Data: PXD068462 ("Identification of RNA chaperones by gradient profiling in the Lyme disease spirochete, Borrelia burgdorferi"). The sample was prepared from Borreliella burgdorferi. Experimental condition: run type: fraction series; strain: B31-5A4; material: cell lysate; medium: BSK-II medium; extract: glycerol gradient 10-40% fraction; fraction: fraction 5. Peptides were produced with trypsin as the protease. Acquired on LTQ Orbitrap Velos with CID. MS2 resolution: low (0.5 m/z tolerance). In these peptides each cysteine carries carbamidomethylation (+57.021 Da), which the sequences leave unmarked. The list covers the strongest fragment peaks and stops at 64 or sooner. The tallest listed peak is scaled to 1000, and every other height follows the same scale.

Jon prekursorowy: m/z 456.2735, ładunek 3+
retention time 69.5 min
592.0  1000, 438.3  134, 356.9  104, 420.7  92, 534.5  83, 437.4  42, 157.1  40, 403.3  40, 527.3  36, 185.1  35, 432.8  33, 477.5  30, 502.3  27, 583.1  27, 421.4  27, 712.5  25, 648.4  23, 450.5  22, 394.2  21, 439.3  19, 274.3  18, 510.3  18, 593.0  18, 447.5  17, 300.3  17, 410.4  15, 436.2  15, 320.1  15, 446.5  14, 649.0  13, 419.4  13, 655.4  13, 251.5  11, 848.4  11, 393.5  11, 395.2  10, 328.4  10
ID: ALDNIKPLVEVR
Assignment confidence: high
Modified residues: none
Calculated monoisotopic mass: 1365.7980 Da
Share of listed intensity explained: 73%
Bond coverage: 8 of 11
Protein match: Small ribosomal subunit protein uS7 (rpsG, O51347)
Residues: 66-77
Species: Borreliella burgdorferi
Stretches of unproven order: P7-L8, E10-R12
Identified fragments: b2 = 185.1, y6 2+ = 356.9, y3 = 403.3, y7 2+ = 420.7, parent-H2O 3+ = 450.5, y8 2+ = 477.5, y4 = 502.3, b5 = 527.3, y9 2+ = 534.5, y10 2+ = 592.0, y11 2+ = 648.4, b6 = 655.4, y6 = 712.5